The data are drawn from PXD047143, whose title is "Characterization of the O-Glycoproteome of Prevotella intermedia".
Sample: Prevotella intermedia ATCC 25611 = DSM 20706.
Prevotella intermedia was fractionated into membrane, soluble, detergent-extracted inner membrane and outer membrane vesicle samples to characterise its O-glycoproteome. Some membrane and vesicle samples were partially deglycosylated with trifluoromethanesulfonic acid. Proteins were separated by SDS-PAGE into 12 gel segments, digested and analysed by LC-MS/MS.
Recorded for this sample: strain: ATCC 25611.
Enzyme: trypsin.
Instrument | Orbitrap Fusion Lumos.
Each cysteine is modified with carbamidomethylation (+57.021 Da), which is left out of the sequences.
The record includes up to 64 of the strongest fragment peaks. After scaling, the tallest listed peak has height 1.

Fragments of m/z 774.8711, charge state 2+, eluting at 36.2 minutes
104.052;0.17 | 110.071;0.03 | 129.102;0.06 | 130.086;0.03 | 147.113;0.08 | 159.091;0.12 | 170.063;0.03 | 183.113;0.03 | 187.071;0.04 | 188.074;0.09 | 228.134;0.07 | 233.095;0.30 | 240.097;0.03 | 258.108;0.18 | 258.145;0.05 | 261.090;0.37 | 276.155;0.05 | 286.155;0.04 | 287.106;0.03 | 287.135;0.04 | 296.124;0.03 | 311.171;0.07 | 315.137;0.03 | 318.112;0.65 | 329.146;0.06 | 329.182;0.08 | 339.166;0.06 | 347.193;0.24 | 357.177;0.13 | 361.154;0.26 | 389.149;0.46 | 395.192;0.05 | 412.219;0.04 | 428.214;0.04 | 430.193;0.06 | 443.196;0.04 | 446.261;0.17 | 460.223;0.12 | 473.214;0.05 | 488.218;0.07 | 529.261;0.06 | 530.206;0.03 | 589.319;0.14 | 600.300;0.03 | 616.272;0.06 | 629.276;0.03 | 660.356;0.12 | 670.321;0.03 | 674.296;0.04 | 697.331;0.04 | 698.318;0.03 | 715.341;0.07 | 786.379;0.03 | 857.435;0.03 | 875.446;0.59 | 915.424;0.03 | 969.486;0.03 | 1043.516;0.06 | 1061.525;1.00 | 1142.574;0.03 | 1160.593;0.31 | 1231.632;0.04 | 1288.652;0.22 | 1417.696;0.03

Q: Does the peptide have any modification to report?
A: Yes: methylation on E10.

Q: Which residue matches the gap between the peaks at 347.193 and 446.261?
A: A difference of 99.068 is observed; it matches valine (V), residue mass 99.068.

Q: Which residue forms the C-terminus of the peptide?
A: Lysine, symbol K.

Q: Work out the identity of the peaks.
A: 147.113 -> y1 +K, 276.155 -> y2 +E, 347.193 -> y3 +A, 446.261 -> y4 +V, 589.319 -> y5 +E[Methyl], 660.356 -> y6 +A, 875.446 -> y8 +TN, 1061.525 -> y9 +W, 1160.593 -> y10 +V, 1231.632 -> y11 +A, 1288.652 -> y12 +G, 1417.696 -> y13 +E, 261.090 -> b2 +ME, 318.112 -> b3 +G, 389.149 -> b4 +A, 488.218 -> b5 +V, 674.296 -> b6 +W, 129.102 -> y1-H2O, 130.086 -> y1-NH3, 258.145 -> y2-H2O, 329.182 -> y3-H2O, 857.435 -> y8-H2O, 1043.516 -> y9-H2O, 1142.574 -> y10-H2O, 233.095 -> a2, 361.154 -> a4, 460.223 -> a5, 187.071 -> internal-EG, 228.134 -> internal-GAV, 240.097 -> internal-EGA-H2O, 258.108 -> internal-EGA, 286.155 -> internal-VW, 287.135 -> internal-TNA, 329.146 -> internal-NAE[Methyl], 357.177 -> internal-EGAV, 428.214 -> internal-NAE[Methyl]V, 430.193 -> internal-TNAE[Methyl], 473.214 -> internal-WTNA, 104.052 -> M immonium, 159.091 -> W immonium

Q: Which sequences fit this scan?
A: MEGAVWTNAE[Methyl]VAEK
Certainty: 90%

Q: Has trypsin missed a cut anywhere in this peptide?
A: There are none.